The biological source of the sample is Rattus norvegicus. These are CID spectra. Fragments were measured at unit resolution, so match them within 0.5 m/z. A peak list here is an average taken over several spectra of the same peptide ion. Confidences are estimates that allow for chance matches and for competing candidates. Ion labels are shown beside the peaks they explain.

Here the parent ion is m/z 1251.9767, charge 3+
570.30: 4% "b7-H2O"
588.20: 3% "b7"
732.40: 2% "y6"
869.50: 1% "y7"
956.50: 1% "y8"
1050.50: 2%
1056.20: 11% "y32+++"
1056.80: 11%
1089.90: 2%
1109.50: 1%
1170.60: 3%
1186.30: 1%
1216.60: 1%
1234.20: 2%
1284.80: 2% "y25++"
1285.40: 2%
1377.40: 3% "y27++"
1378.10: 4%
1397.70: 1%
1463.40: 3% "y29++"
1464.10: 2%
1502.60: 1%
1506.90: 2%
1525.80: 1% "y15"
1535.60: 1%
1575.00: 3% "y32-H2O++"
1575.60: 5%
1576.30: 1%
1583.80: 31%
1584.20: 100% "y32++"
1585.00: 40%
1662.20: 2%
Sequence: MDGGAGVPGSGDNAPTTEALFVALGAGVTALSHPLLYVK
Est. probability: 0.90
Molecular formula: C167H265N43O53S
Matched intensity: 54%
Bonds covered: 8 of 38